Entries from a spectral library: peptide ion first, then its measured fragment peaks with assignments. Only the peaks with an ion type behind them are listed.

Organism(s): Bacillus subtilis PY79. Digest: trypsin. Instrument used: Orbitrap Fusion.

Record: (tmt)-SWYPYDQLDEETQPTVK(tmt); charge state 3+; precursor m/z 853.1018
1) (136.076;29.8) <immonium Y>
2) (230.171;86.9) <cleaved tag>
3) (317.203;11.0) <b1>
4) (376.151;13.8) <internal PYD>
5) (376.277;100.0) <y1>
6) (475.288;8.9) <a2>
7) (475.345;16.6) <y2>
8) (503.283;30.1) <b2>
9) (504.211;8.7) <internal PYDQ>
10) (576.393;17.8) <y3>
11) (666.346;84.9) <b3>
12) (673.446;80.8) <y4>
13) (784.481;7.6) <y5-NH3>
14) (898.469;8.5) <a5>
15) (926.462;13.3) <b5>
16) (1041.488;34.7) <b6>
17) (1169.548;16.0) <b7>
Probability: 0.99

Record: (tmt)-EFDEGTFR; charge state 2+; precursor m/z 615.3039
1) (102.055;4.2) <immonium E>
2) (120.081;21.1) <immonium F>
3) (175.119;27.1) <y1>
4) (230.171;39.7) <cleaved tag>
5) (305.161;10.5) <y2-NH3>
6) (322.188;3.9) <y2>
7) (331.219;10.1) <a1>
8) (359.214;15.2) <b1>
9) (463.232;2.5) <y4-NH3>
10) (478.288;3.7) <a2>
11) (480.258;21.5) <y4>
12) (506.283;6.8) <b2>
13) (591.290;5.1) <y5-H2O>
14) (609.301;45.9) <y5>
15) (621.310;48.8) <b3>
16) (722.357;4.8) <a4>
17) (724.328;5.5) <y6>
18) (750.354;16.4) <b4>
19) (807.376;24.4) <b5>
20) (871.398;18.1) <y7>
21) (880.428;14.1) <a6>
22) (890.413;13.1) <b6-H2O>
23) (908.423;15.4) <b6>
24) (1229.604;100.0) <parent>
Probability: 0.99

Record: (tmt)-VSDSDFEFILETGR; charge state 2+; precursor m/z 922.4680
1) (102.055;4.3) <immonium E>
2) (120.081;34.5) <immonium F>
3) (158.093;11.1) <y1-NH3>
4) (175.119;20.9) <y1>
5) (215.114;7.6) <y2-NH3>
6) (230.171;100.0) <cleaved tag>
7) (232.141;7.9) <y2>
8) (261.160;4.9) <internal FI>
9) (277.119;12.8) <internal FE>
10) (301.244;35.0) <a1>
11) (316.162;9.1) <y3-NH3>
12) (329.240;28.8) <b1>
13) (333.189;36.6) <y3>
14) (392.146;4.3) <internal DFE>
15) (405.127;4.3) <internal SDSD>
16) (416.272;9.2) <b2>
17) (424.188;8.9) <internal FEF>
18) (462.233;7.7) <y4>
19) (531.299;46.2) <b3>
20) (575.317;12.3) <y5>
21) (618.332;5.4) <b4>
22) (688.401;9.4) <y6>
23) (733.359;74.1) <b5>
24) (835.469;27.7) <y7>
25) (852.432;4.8) <a6>
26) (880.428;25.7) <b6>
27) (913.465;5.5) <parent-H2O++>
28) (964.512;9.0) <y8>
29) (981.475;13.9) <a7>
30) (991.457;4.3) <b7-H2O>
31) (1009.470;98.1) <b7>
32) (1111.581;77.6) <y9>
33) (1128.544;15.7) <a8>
34) (1156.538;64.4) <b8>
35) (1226.607;5.8) <y10>
36) (1241.631;4.3) <a9>
37) (1269.623;21.3) <b9>
38) (1313.641;49.2) <y11>
39) (1428.665;7.9) <y12>
40) (1515.699;31.7) <y13>
Probability: 0.99

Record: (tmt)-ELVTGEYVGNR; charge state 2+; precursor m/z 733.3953
1) (112.087;3.7) <immonium R-NH3>
2) (136.076;38.2) <immonium Y>
3) (175.119;30.3) <y1>
4) (230.171;100.0) <cleaved tag>
5) (329.157;4.1) <y3-NH3>
6) (331.219;19.5) <a1>
7) (359.214;30.4) <b1>
8) (444.303;5.4) <a2>
9) (472.298;21.6) <b2>
10) (571.367;16.3) <b3>
11) (608.316;10.8) <y5>
12) (672.414;7.2) <b4>
13) (729.435;7.1) <b5>
14) (794.384;5.2) <y7>
15) (830.484;7.1) <a6>
16) (858.480;29.6) <b6>
17) (895.430;9.2) <y8>
18) (1021.542;10.1) <b7>
19) (1022.545;10.1) <b7 iso1>
20) (1107.574;10.6) <y10>
21) (1108.577;11.9) <y10 iso1>
Probability: 0.99

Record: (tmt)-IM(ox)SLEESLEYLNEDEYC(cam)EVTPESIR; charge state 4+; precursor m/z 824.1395
1) (102.055;12.2) <immonium E>
2) (133.043;5.8) <immonium C(cam)>
3) (136.076;54.0) <immonium Y>
4) (173.128;9.8) <internal SL-CO>
5) (175.119;18.0) <y1>
6) (201.123;9.9) <internal SL>
7) (227.103;6.4) <internal PE>
8) (230.170;20.5) <cleaved tag>
9) (243.134;8.8) <internal LE>
10) (244.093;11.4) <internal NE>
11) (245.077;7.6) <internal ED>
12) (290.081;7.4) <internal C(cam)E>
13) (314.135;6.1) <internal PES>
14) (315.260;5.7) <a1>
15) (343.255;6.6) <b1>
16) (359.120;6.0) <internal NED>
17) (375.236;22.1) <y3>
18) (490.291;6.9) <b2>
19) (504.277;8.9) <y4>
20) (577.323;21.6) <b3>
21) (584.305;9.7) <y5-NH3>
22) (601.332;100.0) <y5>
23) (662.412;6.5) <a4>
24) (690.408;40.3) <b4>
25) (702.380;59.7) <y6>
26) (755.451;10.9) <b5-CH4SO>
27) (801.449;38.3) <y7>
28) (819.450;50.3) <b5>
29) (884.495;12.5) <b6-CH4SO>
30) (912.481;7.6) <y8-H2O>
31) (930.491;39.3) <y8>
32) (948.493;36.2) <b6>
33) (971.526;13.7) <b7-CH4SO>
34) (1017.514;66.5) <b7-H2O>
35) (1035.526;52.2) <b7>
36) (1090.522;34.1) <y9>
37) (1130.599;16.1) <b8-H2O>
38) (1148.608;10.6) <b8>
39) (1213.655;12.2) <b9-CH4SO>
40) (1253.586;12.3) <y10>
41) (1277.652;39.9) <b9>
42) (1440.710;6.3) <b10>
Probability: 0.99

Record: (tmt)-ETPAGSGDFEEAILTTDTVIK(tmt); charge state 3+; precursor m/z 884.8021
1) (102.055;10.8) <immonium E>
2) (120.081;37.3) <immonium F>
3) (230.171;62.8) <cleaved tag>
4) (320.125;7.5) <internal GDF>
5) (376.277;100.0) <y1>
6) (460.262;15.2) <b2>
7) (489.361;56.9) <y2>
8) (588.429;9.5) <y3>
9) (628.352;25.3) <b4>
10) (685.374;13.2) <b5>
11) (689.478;17.7) <y4>
12) (772.405;12.6) <b6>
13) (804.504;11.3) <y5>
14) (829.431;8.2) <b7>
15) (905.555;8.7) <y6>
16) (944.454;67.0) <b8>
17) (1006.600;11.7) <y7>
18) (1091.520;15.9) <b9>
19) (1119.684;6.5) <y8>
20) (1220.566;12.2) <b10>
21) (1349.609;19.4) <b11>
22) (1420.649;15.6) <b12>
Probability: 0.99